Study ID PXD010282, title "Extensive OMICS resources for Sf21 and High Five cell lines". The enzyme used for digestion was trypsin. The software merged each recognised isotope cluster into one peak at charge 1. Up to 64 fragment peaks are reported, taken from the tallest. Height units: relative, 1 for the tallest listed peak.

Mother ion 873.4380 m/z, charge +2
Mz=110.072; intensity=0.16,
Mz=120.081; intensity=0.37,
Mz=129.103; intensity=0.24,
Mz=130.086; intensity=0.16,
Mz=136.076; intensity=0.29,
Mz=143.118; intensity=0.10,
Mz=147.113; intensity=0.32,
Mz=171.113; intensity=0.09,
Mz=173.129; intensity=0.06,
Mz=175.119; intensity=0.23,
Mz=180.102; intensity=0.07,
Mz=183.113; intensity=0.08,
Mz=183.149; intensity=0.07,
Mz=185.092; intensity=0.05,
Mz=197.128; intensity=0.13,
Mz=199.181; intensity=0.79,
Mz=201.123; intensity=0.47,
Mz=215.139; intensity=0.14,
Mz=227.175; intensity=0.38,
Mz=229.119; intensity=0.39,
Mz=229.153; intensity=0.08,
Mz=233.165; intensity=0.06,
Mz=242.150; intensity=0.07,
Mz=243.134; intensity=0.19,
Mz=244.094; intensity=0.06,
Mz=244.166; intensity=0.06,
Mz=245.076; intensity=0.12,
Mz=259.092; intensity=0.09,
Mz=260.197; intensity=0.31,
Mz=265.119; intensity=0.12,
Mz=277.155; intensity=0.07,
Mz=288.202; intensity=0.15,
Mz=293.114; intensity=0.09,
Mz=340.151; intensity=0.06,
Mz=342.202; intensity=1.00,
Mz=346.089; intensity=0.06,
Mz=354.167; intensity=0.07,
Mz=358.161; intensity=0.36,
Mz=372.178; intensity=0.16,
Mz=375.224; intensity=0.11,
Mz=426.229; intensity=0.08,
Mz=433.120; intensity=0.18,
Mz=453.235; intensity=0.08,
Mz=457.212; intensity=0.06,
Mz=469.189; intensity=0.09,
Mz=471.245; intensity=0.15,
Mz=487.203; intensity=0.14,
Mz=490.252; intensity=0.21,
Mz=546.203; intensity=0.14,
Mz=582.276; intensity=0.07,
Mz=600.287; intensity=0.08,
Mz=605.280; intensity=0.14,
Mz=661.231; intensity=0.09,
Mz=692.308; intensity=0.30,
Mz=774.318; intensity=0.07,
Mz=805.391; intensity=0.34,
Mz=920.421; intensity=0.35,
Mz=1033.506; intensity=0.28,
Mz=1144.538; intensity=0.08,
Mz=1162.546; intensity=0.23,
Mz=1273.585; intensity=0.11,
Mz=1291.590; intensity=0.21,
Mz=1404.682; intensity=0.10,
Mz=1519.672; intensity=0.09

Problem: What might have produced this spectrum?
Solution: {"LLDLEELDLSDN(+0.98)DIK": "high, 99%"}

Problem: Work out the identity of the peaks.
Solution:
ion	m/z
y1-H2O	129.103
y1-NH3	130.086
y1	147.113
internal LS-CO	173.129
internal LS-H2O	183.113
a2	199.181
internal LS	201.123
internal LE-CO	215.139
b2	227.175
internal LD	229.119
internal LE	243.134
internal EE	259.092
y2	260.197
internal DLE-H2O	340.151
b3	342.202
internal DN(+0.98)D	346.089
internal LEE-H2O	354.167
internal DLE	358.161
internal LEE	372.178
y3	375.224
internal SDN(+0.98)D	433.120
internal LDLE	471.245
internal DLEE	487.203
y4	490.252
y5	605.280
y6	692.308
y7	805.391
y8	920.421
y9	1033.506
y10-H2O	1144.538
y10	1162.546
y11-H2O	1273.585
y11	1291.590
y12	1404.682